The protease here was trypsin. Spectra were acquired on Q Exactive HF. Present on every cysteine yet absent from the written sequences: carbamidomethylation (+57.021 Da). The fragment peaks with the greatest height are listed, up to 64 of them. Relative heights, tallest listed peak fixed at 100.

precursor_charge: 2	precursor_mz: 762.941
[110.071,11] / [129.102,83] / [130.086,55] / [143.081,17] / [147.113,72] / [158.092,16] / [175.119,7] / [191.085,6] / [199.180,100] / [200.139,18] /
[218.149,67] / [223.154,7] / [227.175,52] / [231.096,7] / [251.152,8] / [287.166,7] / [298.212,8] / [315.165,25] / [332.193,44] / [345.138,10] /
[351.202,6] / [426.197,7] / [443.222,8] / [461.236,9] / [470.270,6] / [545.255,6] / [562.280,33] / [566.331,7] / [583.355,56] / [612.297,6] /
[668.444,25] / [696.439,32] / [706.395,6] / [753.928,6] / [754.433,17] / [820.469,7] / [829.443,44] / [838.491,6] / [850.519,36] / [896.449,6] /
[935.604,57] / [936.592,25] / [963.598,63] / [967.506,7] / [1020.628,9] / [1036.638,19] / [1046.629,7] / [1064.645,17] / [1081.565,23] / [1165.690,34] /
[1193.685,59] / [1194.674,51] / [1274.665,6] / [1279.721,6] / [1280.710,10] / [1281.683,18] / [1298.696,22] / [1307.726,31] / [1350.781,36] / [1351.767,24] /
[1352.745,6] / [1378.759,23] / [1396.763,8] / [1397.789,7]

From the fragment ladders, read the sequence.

At charge 2+, a precursor m/z of 762.941 gives a neutral mass of 1523.867 Da.

Reading the y ions from the C-terminus, with water plus a proton (19.018) as the start:
y1 147.113: +128.095 = K
y2 218.149: +71.036 = A
y3 332.193: +114.044 = N
y4 461.236: +129.043 = E
y5 562.280: +101.044 = T
y(n) 829.443: +267.163 = an unassigned stretch
y(n) 1298.696: +469.253 = an unassigned stretch
Step from the last y ion to MH+: 226.18 = maybe L/I + L/I

In the b series, reading runs from the N-terminus and begins at a proton (1.007):
b2 227.175: +226.168 = maybe L/I + L/I
b3 298.212: +71.037 = A
b5 583.355: +285.143 = a gap, perhaps E + R, or V + W
b6 696.439: +113.084 = L/I
b8 850.519: +154.080 = a gap, perhaps G + P
b9 963.598: +113.079 = L/I
b10 1064.645: +101.047 = T
b11 1193.685: +129.040 = E
b12 1307.726: +114.041 = N
b13 1378.759: +71.033 = A
The last b ion falls 128.11 short of MH+ minus water, which corresponds to K

Together the steps give [226.168]A[285.143]L[154.080]LTENAK, with each open stretch written as its mass. L is written for L/I.

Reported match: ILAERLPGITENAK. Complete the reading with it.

The gap of 226.168 is IL, calculated 226.168.
The gap of 285.143 is ER, calculated 285.144.
The gap of 154.080 is PG, calculated 154.074.
Peptide mass: 1523.867 Da (calculated).

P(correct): 99%
Assigned peaks:
147.113	y1
218.149	y2
332.193	y3
461.236	y4
562.280	y5
829.443	y8
1298.696	y12
706.395	y13²⁺
227.175	b2
298.212	b3
583.355	b5
696.439	b6
850.519	b8
963.598	b9
1064.645	b10
1193.685	b11
1307.726	b12
1378.759	b13
129.102	y1-H2O
130.086	y1-NH3
200.139	y2-H2O
315.165	y3-NH3
443.222	y4-H2O
545.255	y5-NH3
1281.683	y12-NH3
566.331	b5-NH3
1046.629	b10-H2O
199.180	a2
668.444	a6
935.604	a9
1165.690	a11
753.928	prec-H2O²⁺
754.433	prec-NH3²⁺
231.096	int(TE)
345.138	int(TEN)
470.270	int(LAER)
612.297	int(PGITEN)